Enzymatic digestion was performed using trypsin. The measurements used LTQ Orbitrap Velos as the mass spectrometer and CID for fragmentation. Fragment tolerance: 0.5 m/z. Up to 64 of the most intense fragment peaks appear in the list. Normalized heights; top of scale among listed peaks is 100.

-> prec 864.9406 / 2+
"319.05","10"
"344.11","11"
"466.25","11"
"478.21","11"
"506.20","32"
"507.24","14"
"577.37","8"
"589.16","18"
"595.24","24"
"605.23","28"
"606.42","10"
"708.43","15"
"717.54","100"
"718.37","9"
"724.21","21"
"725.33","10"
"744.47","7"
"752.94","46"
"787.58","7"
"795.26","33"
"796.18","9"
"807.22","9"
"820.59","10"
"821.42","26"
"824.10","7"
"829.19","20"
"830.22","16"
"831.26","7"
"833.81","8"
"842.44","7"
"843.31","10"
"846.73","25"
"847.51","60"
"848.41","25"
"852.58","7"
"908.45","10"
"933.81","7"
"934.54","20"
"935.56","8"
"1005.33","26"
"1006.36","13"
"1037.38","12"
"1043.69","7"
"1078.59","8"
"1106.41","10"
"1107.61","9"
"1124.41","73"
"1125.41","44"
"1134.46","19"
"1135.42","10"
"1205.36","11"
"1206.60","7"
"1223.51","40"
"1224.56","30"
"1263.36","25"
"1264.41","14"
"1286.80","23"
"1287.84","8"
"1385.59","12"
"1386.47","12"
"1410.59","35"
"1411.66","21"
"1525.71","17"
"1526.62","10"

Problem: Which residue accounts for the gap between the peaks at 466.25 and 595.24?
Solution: The spacing of 128.99 matches glutamate (E), whose residue mass is 129.04.

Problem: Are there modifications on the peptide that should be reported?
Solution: Yes, the following: cyclisation to pyroglutamate on the N-terminus.

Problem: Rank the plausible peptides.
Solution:
#1 (-17.03)-QIAPIVSELAEEFDGK [0.99]

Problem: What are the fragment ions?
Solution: y3 = 319.05; y4 = 466.25; a5 = 478.21; b5 = 506.20; b5 isotope = 507.24; a6 = 577.37; y5 = 595.24; b6 = 605.23; b6 isotope = 606.42; y13-H2O++ = 708.43; y13++ = 717.54; y6 = 724.21; y6 isotope = 725.33; y14++ = 752.94; y7 = 795.26; y7 isotope = 796.18; b8 = 821.42; y8 = 908.45; b9 = 934.54; b9 isotope = 935.56; b10 = 1005.33; b10 isotope = 1006.36; y9 = 1037.38; y10-H2O = 1106.41; y10 = 1124.41; y10 isotope = 1125.41; b11 = 1134.46; b11 isotope = 1135.42; y11 = 1223.51; y11 isotope = 1224.56; b13 = 1410.59; b13 isotope = 1411.66; b14 = 1525.71; b14 isotope = 1526.62

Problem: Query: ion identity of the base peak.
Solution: Ion y13++ is the peak at m/z 717.54: the last 13 residues (PIVSELAEEFDGK), charge 2+.

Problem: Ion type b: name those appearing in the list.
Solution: b5, b6, b8, b9, b10, b11, b13 and b14.

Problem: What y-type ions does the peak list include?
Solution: y3, y4, y5, y6, y7, y8, y9, y10, y11, y13 and y14.